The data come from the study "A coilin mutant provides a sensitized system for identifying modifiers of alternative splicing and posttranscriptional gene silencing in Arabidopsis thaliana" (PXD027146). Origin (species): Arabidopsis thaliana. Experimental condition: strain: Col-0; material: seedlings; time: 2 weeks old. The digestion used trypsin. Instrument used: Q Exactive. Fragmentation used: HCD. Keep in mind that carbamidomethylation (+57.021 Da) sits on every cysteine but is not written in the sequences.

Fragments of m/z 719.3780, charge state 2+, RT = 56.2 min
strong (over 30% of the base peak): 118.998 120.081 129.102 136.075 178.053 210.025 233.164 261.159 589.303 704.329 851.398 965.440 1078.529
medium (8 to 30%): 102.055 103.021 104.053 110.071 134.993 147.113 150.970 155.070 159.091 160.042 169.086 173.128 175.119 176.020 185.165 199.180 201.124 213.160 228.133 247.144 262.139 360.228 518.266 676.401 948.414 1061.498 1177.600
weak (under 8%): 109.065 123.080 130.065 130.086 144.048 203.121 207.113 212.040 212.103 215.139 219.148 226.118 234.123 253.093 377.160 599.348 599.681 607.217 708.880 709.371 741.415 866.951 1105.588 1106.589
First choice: LFVINFDAQNTR, secure
Mods: none; Calculated monoisotopic mass: 1436.7412 Da; Measured neutral mass: 1436.741 Da; Specificity: one end was not made by the enzyme; Stretches of unproven order: L1-F2, Q9-T11
Assigned peaks: 120.081 = F immonium, 175.119 = y1, 185.165 = internal-VI-CO, 213.160 = internal-VI, 219.148 = internal-FV-CO, 228.133 = internal-IN, 233.164 = a2, 247.144 = internal-FV, 261.159 = b2, 360.228 = b3, 518.266 = y4, 589.303 = y5, 704.329 = y6, 851.398 = y7, 948.414 = y8-NH3, 965.440 = y8, 1061.498 = y9-NH3, 1078.529 = y9, 1177.600 = y10